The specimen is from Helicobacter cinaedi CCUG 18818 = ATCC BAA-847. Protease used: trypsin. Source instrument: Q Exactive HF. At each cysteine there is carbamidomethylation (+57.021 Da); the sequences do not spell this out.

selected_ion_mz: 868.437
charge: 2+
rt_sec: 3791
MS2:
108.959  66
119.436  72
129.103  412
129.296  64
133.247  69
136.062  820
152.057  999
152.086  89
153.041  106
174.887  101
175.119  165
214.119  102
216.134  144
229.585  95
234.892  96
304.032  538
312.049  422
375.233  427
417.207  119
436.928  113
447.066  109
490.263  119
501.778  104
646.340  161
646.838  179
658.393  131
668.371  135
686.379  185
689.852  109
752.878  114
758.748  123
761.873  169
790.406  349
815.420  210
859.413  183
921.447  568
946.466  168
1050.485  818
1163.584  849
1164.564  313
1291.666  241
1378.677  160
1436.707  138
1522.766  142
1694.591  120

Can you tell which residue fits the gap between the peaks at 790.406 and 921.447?
Taking the difference yields 131.041, in agreement with methionine (M), residue mass 131.040.

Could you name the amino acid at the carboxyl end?
Residue: arginine (R).

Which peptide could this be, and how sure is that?
GGVSGSKLEMSNVDLSR (prob. 0.99)

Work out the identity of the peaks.
175.119: y1; 214.119: b3; 216.134: internal-SK; 375.233: y3; 490.263: y4; 646.340: y11++; 646.838: y11++ M+1; 668.371: b8-H2O; 686.379: b8; 689.852: y12++; 752.878: y14-H2O++; 761.873: y14++; 790.406: y7; 815.420: b9; 921.447: y8; 946.466: b10; 1050.485: y9; 1163.584: y10; 1291.666: y11; 1378.677: y12; 1522.766: y14

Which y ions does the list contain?
y1, y3, y4, y7, y8, y9, y10, y11, y12 and y14.